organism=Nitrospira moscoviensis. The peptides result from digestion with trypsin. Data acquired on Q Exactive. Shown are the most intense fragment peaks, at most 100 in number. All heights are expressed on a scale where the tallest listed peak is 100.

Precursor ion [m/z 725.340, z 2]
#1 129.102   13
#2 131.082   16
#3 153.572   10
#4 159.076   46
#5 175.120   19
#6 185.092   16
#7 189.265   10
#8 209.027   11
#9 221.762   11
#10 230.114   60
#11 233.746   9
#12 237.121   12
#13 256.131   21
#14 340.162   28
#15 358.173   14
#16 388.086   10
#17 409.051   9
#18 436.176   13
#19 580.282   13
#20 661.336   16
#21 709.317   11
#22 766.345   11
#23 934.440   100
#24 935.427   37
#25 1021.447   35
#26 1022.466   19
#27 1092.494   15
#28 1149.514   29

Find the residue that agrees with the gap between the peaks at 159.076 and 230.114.
It works out to 71.038, which fits alanine (A) (residue mass 71.037).

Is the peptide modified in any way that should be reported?
Modifications to report: none.

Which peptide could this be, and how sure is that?
SAAAGASPAGENYQR
Conf.: 0.99

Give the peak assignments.
175.120: y1, 580.282: y4, 709.317: y5, 766.345: y6, 934.440: y8, 1092.494: y10, 1149.514: y11, 159.076: b2, 230.114: b3, 358.173: b5, 340.162: b5-H2O, 131.082: a2, 185.092: int. SP, 256.131: int. ASP

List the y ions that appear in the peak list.
y1, y4, y5, y6, y8, y10 and y11.

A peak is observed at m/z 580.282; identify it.
m/z 580.282 is y4: the last 4 residues (NYQR), charge 1+.

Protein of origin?
Uncharacterized protein (NITMOv2_0736, A0A0K2G984), residues 200 to 214.

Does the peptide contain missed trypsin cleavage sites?
It has none.